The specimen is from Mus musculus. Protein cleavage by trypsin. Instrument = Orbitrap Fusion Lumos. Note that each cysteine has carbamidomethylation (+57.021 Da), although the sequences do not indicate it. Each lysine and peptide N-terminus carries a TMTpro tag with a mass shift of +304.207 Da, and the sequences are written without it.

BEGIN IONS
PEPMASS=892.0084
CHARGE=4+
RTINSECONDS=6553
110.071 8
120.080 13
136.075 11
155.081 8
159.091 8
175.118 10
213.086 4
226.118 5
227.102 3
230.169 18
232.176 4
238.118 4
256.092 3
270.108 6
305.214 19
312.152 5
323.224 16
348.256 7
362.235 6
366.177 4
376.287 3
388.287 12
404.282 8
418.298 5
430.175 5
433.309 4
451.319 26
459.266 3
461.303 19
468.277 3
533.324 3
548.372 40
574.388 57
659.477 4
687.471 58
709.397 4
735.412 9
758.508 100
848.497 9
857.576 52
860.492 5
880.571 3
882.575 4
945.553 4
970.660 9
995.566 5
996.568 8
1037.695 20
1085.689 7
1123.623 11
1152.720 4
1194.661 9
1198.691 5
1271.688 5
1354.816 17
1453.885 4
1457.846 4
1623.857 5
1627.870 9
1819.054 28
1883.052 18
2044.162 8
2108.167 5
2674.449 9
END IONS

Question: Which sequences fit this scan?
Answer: {"GVLIAVLDTGVDPGAPGM[+15.9949]QVTTDGKPK": 0.98}

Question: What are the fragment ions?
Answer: y1 (451.319), y2 (548.372), y4 (1037.695), y5 (1152.720), y7 (1354.816), y8 (1453.885), y12 (1883.052), y15 (2108.167), b1 (362.235), b2 (461.303), b3 (574.388), b4 (687.471), b5 (758.508), b6 (857.576), b7 (970.660), b8 (1085.689), b12 (1457.846), y12-CH4SO (1819.054), y15-CH4SO (2044.162), a2 (433.309), a4 (659.477), internal-PG (155.081), internal-DP (213.086), internal-PGA (226.118), internal-DPG (270.108), internal-PGM[+15.9949]Q (430.175), tag ion (305.214)

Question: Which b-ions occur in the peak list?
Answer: b1, b2, b3, b4, b5, b6, b7, b8 and b12.

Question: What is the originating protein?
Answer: Tripeptidyl-peptidase 2 (Tpp2, Q64514), residues 37 to 63 (not unique: other genes encoding it, 2).